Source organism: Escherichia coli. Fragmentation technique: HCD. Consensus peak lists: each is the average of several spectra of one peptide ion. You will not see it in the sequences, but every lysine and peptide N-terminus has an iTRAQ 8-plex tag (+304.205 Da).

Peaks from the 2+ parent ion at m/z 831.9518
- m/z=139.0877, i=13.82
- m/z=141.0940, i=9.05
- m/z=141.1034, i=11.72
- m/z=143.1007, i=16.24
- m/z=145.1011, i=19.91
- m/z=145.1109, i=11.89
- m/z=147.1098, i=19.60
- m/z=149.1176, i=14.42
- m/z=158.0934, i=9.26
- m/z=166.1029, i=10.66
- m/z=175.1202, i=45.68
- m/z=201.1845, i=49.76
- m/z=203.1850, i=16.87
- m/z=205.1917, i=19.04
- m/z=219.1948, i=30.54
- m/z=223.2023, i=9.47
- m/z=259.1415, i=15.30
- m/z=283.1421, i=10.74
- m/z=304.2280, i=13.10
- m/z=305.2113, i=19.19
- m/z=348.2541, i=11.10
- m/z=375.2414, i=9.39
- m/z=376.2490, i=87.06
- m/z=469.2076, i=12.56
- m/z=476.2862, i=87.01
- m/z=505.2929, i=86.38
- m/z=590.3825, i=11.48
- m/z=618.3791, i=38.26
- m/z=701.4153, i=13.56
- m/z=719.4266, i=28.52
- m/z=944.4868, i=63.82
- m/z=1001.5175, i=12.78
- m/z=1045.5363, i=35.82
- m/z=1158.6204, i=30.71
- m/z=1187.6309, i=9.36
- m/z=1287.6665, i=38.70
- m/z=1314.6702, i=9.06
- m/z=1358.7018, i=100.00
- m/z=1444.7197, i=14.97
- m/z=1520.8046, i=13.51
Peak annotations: 175.1202 [y(1) +R] | 375.2414 [y(3) +VT] | 476.2862 [y(4) +T] | 944.4868 [y(9)] | 1045.5363 [y(10) +T] | 1158.6204 [y(11) +I] | 1287.6665 [y(12) +E] | 376.2490 [b(1) +A] | 505.2929 [b(2) +E] | 618.3791 [b(3) +I] | 719.4266 [b(4) +T] | 1187.6309 [b(9)] | 158.0934 [y(1)-NH3] | 259.1415 [y(2)-NH3] | 701.4153 [b(4)-H2O] | 348.2541 [a(1)] | 590.3825 [a(3)] | 283.1421 [internal PAN] | 469.2076 [internal PANAD] | 305.2113 [cleaved tag]
Match: AEITPANADTVTR
Confidence: 0.99
Modifications: only the fixed ones | Calculated mass: 1661.8891 Da | Matched intensity: 61% | Bonds covered: 7 of 12 | Order taken from the database: P5-D9, V11-T12